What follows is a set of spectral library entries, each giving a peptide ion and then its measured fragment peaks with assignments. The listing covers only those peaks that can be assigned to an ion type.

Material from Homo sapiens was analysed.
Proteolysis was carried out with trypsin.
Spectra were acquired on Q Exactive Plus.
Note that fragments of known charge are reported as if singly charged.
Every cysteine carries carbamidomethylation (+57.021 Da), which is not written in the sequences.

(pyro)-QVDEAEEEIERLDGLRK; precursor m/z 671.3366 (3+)
[
102.0553:5.8 Imm-E
129.1025:8.2 y1-18
147.1125:5.7 y1
183.1126:10.2 a2
211.1066:4.0 b2
245.0762:36.2 int. DE
316.1139:5.0 int. DEA
326.1337:15.6 b3
455.1742:7.9 b4
473.3190:5.0 y4
493.7929:4.5 y8^2
843.9336:4.1 y14^2
901.4372:4.4 y15^2
1357.7345:37.0 y11
1486.7810:85.0 y12
1557.8202:100.0 y13
]
Match confidence: 0.99

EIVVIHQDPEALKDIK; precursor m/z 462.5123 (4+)
[
102.0553:7.8 a1
110.0714:16.8 Imm-H
129.1022:39.3 y1-18
130.0864:10.5 y1-17
147.1127:28.4 y1
171.1489:23.5 int. VV-28
199.1441:13.3 int. VV
215.1387:33.2 a2
225.1224:7.7 b2-18
242.1857:7.2 y2-18
243.1334:4.6 b2
251.1497:14.8 int. IH
260.1964:100.0 y2
266.1243:4.1 int. HQ
324.1917:11.3 b3-18
350.2180:7.8 int. VIH
375.2248:4.8 y3
381.1516:13.1 int. HQD
428.2515:4.1 int. ALKD
494.2344:13.9 int. IHQD
569.8101:5.6 y10-18^2
616.4028:6.3 y5
654.3468:17.0 int. PEALKD
687.4382:22.3 y6
913.5336:61.5 y8
1139.5959:11.6 y10-17
1156.6116:11.5 y10
1293.6782:98.6 y11
1406.7623:74.7 y12
1505.8313:70.8 y13
1604.8973:40.1 y14
]
Match confidence: 0.99